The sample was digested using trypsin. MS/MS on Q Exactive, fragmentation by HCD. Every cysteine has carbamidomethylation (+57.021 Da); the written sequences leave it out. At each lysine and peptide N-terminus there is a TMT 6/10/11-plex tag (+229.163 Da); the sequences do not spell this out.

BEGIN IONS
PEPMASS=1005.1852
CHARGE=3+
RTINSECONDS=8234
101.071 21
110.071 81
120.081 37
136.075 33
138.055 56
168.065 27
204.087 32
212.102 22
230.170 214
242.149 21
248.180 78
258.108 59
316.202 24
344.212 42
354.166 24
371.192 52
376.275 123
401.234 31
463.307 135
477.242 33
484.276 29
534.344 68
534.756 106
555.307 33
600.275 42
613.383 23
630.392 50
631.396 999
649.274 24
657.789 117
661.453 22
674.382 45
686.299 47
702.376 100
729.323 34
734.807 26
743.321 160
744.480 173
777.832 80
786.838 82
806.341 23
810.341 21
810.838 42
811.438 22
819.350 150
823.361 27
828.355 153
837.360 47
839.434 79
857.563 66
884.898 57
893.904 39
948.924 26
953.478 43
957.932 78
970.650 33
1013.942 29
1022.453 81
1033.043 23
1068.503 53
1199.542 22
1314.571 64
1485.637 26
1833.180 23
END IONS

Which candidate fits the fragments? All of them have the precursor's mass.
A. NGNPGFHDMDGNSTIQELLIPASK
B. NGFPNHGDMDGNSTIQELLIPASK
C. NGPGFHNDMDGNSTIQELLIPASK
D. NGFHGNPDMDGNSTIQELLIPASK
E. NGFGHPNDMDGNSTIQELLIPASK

Choice C (NGPGFHNDMDGNSTIQELLIPASK). b and y ions matched: 26 for A, 26 for B, 29 for C, 26 for D and 27 for E.

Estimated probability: 0.99
Peak assignments:
- imm Q, 101.071
- imm H, 110.071
- imm F, 120.081
- int(GPG), 212.102
- tag ion, 230.170
- int(IQ), 242.149
- int(QE), 258.108
- y_4++, 316.202
- b_1, 344.212
- int(IQE), 371.192
- y_1, 376.275
- b_2, 401.234
- y_2, 463.307
- b_7++, 477.242
- int(IQEL), 484.276
- y_3, 534.344
- b_8++, 534.756
- b_4, 555.307
- b_9++, 600.275
- y_4-H2O, 613.383
- y_4, 631.396
- b_10-NH3++, 649.274
- b_10++, 657.789
- a_5, 674.382
- b_11++, 686.299
- b_5, 702.376
- b_12-NH3++, 734.807
- b_12++, 743.321
- y_5, 744.480
- b_13-H2O++, 777.832
- b_13++, 786.838
- a_6, 811.438
- b_14-H2O++, 828.355
- b_14++, 837.360
- b_6, 839.434
- y_6, 857.563
- b_15-H2O++, 884.898
- b_15++, 893.904
- b_16-H2O++, 948.924
- b_7, 953.478
- b_16++, 957.932
- y_7, 970.650
- b_17-NH3++, 1013.942
- b_17++, 1022.453
- b_8, 1068.503
- b_9, 1199.542
- b_10, 1314.571
- b_12, 1485.637